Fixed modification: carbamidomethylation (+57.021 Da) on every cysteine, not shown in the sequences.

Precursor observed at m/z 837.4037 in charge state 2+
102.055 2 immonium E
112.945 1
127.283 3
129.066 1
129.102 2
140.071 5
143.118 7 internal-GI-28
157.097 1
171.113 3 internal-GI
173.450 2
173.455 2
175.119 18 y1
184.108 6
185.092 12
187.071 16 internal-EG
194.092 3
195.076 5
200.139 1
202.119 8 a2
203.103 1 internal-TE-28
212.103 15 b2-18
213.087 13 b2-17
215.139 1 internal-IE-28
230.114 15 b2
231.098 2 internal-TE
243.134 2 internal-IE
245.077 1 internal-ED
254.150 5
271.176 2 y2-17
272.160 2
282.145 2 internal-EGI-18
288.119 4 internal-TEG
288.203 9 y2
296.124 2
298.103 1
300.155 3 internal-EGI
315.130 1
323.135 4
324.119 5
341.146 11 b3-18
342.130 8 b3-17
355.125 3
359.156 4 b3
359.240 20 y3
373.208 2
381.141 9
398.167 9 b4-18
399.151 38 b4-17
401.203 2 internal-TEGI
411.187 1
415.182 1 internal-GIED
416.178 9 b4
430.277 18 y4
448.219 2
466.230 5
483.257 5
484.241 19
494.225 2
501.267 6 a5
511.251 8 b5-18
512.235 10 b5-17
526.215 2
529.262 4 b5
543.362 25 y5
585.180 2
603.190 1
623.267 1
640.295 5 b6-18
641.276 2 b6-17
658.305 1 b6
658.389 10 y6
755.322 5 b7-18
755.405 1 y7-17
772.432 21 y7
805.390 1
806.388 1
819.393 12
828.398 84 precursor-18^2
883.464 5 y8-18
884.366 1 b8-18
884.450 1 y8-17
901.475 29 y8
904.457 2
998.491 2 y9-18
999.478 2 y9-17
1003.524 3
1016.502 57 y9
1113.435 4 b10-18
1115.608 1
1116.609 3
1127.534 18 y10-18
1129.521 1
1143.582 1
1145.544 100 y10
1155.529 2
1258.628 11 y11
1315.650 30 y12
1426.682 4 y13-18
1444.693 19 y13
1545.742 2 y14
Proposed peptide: QTEGIEDENDLAAIR - 99%
Chemical formula: C68H112N20O29; Cleavages seen: 14 of 14; Measured neutral mass: 1672.793 Da; Order not fixed by the main ion series: none

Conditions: The study covers Sulfurospirillum multivorans and Sulfurospirillum cavolei NBRC 109482. Cells lysed by bead mill; crude extract run briefly into SDS gel, band excised, reduced, alkylated, trypsin digested, ZipTip desalted; nano-LC C18 90 min gradient, Orbitrap Fusion DDA with HCD. The sample: material: cells; extract: crude extract, short SDS gel cleanup. The digest was prepared with trypsin. Note that the data were acquired on Orbitrap Fusion with HCD fragmentation.